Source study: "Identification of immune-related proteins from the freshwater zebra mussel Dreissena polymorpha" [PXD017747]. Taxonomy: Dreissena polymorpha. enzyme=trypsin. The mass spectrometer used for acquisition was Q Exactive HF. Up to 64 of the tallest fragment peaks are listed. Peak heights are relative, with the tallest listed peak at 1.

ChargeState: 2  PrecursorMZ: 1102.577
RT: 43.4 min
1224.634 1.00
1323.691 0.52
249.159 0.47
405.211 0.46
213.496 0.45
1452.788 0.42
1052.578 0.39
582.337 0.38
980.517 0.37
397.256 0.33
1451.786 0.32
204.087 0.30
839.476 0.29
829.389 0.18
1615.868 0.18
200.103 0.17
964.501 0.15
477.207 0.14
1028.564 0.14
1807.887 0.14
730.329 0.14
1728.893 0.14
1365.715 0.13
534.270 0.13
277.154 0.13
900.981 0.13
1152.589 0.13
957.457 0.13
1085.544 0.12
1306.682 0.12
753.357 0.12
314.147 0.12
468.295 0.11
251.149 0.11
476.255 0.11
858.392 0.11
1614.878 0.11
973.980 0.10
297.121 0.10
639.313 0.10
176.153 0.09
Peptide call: YIQANYKVGDNVSAVNAHLK
Posterior probability: 0.99
Also possible: nothing close
Modified residues: none | Cleavages seen: 12 of 19 | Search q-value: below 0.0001
Labelled peaks:
200.103	internal-QA
249.159	a2
251.149	internal-HL
277.154	b2
314.147	internal-QAN
397.256	y3
405.211	b3
468.295	y4
476.255	b4
477.207	internal-QANY
582.337	y5
753.357	b6
839.476	y8
964.501	y18^2+
980.517	b8
1052.578	y10
1152.589	b10
1224.634	y12
1306.682	y13-NH3
1323.691	y13
1451.786	y14
1452.788	y14 13C
1614.878	y15
1615.868	y15 13C
1728.893	y16
1807.887	b17